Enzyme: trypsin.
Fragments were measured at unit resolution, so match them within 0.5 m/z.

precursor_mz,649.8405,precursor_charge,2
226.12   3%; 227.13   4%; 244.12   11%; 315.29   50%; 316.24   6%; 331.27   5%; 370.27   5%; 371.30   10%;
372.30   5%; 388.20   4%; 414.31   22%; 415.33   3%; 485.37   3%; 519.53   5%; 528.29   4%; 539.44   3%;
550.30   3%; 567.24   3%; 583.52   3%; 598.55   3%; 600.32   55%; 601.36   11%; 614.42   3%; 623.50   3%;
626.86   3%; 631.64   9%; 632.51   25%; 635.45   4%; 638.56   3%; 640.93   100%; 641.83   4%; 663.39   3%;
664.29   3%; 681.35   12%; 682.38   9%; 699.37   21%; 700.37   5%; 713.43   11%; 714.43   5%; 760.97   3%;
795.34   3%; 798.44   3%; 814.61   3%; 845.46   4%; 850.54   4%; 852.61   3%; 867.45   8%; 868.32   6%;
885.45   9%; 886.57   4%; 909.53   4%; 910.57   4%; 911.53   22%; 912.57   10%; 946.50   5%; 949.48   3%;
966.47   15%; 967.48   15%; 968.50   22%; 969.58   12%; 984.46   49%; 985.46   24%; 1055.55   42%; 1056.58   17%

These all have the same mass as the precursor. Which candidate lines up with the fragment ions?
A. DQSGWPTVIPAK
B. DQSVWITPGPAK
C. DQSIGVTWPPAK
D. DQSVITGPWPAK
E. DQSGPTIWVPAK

E
Matched b and y ions stand at 9 for A, 8 for B, 11 for C, 9 for D and 16 for E.

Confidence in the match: near certain, 99%
Assigned peaks: 226.12 = b2-H2O, 227.13 = b2-NH3, 244.12 = b2, 315.29 = y3, 331.27 = b3, 370.27 = b4-H2O, 388.20 = b4, 414.31 = y4, 415.33 = y4 isotope, 528.29 = y10^2, 600.32 = y5, 601.36 = y5 isotope, 640.93 = prec-H2O^2, 681.35 = b7-H2O, 699.37 = b7, 700.37 = b7 isotope, 713.43 = y6, 714.43 = y6 isotope, 814.61 = y7, 867.45 = b8-H2O, 885.45 = b8, 886.57 = b8 isotope, 911.53 = y8, 912.57 = y8 isotope, 966.47 = b9-H2O, 968.50 = y9, 969.58 = y9 isotope, 984.46 = b9, 985.46 = b9 isotope, 1055.55 = y10, 1056.58 = y10 isotope